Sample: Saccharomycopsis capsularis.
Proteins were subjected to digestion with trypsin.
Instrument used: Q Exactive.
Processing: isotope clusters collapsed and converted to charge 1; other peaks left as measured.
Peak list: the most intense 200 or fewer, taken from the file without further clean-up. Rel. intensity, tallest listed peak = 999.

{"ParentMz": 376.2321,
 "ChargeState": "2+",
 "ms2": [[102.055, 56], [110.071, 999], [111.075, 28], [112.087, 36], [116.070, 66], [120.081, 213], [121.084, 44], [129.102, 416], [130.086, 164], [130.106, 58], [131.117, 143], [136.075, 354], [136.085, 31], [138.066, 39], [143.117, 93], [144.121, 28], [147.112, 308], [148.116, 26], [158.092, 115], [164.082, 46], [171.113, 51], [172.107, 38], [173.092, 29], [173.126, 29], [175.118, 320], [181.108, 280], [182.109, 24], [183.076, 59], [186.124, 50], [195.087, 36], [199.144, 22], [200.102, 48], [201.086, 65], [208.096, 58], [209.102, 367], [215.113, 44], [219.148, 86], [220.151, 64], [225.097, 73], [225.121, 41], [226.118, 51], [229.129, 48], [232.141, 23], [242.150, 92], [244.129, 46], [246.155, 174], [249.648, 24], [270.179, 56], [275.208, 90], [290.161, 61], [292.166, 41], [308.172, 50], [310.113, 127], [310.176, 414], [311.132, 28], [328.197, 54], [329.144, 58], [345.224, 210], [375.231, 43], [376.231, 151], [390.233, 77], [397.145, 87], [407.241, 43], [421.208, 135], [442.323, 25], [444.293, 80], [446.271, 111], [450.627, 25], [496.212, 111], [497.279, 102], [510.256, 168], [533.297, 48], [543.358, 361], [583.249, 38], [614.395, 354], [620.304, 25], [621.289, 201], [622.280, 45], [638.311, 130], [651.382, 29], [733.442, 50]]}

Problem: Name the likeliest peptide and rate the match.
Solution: HAVVLGR [fairly confident]

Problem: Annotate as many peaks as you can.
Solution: imm H = 110.071; imm H isotope = 111.075; imm R-NH3 = 112.087; y1-NH3+ = 158.092; y1+ = 175.118; a2+ = 181.108; a2+ isotope = 182.109; b2+ = 209.102; y2-NH3+ = 215.113; y2+ = 232.141; AVV internal = 270.179; b3-H2O+ = 290.161; b3+ = 308.172; y3-NH3+ = 328.197; y3+ = 345.224; parent++ = 376.231; b4+ = 407.241; y4+ = 444.293; y5+ = 543.358; y6+ = 614.395

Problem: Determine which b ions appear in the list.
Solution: b2, b3 and b4.

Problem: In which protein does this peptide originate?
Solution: Methenyltetrahydrofolate cyclohydrolase (DASC09_014710, A0AAV5QHI4, Saccharomycopsis crataegensis), residues 164 to 170.

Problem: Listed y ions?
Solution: y1, y2, y3, y4, y5 and y6.

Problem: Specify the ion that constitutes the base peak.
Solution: That peak, m/z 110.071, is imm H: the immonium ion of histidine.